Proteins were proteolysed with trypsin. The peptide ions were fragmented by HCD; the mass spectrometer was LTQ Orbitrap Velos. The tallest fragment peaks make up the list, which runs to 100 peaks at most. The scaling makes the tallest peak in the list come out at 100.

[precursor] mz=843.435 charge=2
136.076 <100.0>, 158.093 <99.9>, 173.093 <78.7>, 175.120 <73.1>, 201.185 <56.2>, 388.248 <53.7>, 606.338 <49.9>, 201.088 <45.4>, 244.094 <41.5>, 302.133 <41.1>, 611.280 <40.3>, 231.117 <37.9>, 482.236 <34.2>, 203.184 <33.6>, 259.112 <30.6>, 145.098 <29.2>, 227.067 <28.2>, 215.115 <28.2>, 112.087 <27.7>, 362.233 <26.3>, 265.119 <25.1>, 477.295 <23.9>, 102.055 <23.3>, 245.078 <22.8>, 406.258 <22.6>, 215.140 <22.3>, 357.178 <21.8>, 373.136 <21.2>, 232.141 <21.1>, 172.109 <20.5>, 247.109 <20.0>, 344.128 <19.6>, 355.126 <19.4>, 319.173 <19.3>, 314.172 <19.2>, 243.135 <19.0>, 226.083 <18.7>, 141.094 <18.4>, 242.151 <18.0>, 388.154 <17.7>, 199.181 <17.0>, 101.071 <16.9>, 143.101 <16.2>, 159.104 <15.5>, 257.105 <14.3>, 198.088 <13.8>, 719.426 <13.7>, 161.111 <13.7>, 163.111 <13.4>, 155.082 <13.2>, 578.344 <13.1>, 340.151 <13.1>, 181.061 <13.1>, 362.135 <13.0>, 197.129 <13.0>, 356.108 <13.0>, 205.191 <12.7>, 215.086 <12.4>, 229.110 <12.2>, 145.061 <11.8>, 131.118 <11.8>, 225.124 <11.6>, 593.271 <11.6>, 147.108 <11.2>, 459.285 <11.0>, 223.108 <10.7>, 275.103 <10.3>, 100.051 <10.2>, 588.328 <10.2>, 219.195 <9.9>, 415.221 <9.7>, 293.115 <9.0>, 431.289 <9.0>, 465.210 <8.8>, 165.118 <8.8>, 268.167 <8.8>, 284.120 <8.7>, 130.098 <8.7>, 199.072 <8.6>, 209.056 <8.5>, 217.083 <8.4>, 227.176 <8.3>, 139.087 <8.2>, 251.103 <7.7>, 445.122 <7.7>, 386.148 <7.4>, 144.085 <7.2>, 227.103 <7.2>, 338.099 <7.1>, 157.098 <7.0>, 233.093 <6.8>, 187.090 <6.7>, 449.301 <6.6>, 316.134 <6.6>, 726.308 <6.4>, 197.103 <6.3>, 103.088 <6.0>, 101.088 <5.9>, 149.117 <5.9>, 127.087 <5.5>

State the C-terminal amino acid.
Arginine, i.e. R.

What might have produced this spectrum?
1) [iTRAQ8plex]-TAELLQDEYSGR - 0.99

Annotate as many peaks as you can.
175.120 is y1, 232.141 is y2, 319.173 is y3, 482.236 is y4, 611.280 is y5, 726.308 is y6, 406.258 is b1, 477.295 is b2, 606.338 is b3, 719.426 is b4, 158.093 is y1-17, 215.115 is y2-17, 465.210 is y4-17, 593.271 is y5-18, 459.285 is b2-18, 588.328 is b3-18, 449.301 is a2, 578.344 is a3, 314.172 is int. AEL, 355.126 is int. QDE-18, 357.178 is int. LQD, 373.136 is int. QDE, 101.071 is immonium Q, 102.055 is immonium E, 112.087 is immonium R-17, 136.076 is immonium Y

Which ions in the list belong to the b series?
b1, b2, b3 and b4.

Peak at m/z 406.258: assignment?
What appears at m/z 406.258 is b1, namely the first residue (T), charge 1+.

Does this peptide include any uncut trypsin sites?
The peptide contains none.

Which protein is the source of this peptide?
Misato mitochondrial distribution and morphology regulator 1 (Msto1, A0A8I6AIT8, Rattus norvegicus), residues 241 to 252.